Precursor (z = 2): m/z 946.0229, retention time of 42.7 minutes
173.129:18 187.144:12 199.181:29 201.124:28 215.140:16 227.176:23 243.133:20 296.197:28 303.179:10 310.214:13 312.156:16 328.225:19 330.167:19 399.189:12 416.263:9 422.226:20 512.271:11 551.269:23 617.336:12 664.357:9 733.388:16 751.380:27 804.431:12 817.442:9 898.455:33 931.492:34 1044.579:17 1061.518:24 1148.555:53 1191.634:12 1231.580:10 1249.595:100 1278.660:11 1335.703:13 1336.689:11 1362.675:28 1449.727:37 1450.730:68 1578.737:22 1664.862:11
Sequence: LITLN(deam)GSFINSLSNIAGR
Certainty: 0.98
Chemical formula: C83H139N23O27; Precursor error: +5.4 ppm; Explained intensity: 36%; Bond coverage: 12 of 17; Order not fixed by the main ion series: S11-L12, S13-N14, A16-R18
Annotation: {"1450.730": "y14", "931.492": "y9", "199.181": "a2", "227.176": "b2", "328.225": "b3", "330.167": "TLN(deam) internal", "1044.579": "y10", "312.156": "TLN(deam)-H2O internal", "1335.703": "y13", "310.214": "b3-H2O", "1191.634": "y11", "617.336": "y6", "1664.862": "y16", "1278.660": "y12", "303.179": "y3", "817.442": "y8", "416.263": "y4"}

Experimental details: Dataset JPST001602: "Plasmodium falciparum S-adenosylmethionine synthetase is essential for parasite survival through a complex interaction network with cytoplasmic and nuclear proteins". The sample: organism: Plasmodium falciparum; strain: NF54; extract: streptavidin pull-down of biotinylated proteins; method: nanoLC-MS/MS Orbitrap Exploris 480 DDA positive mode. Digested with trypsin. Fragmentation mode: HCD.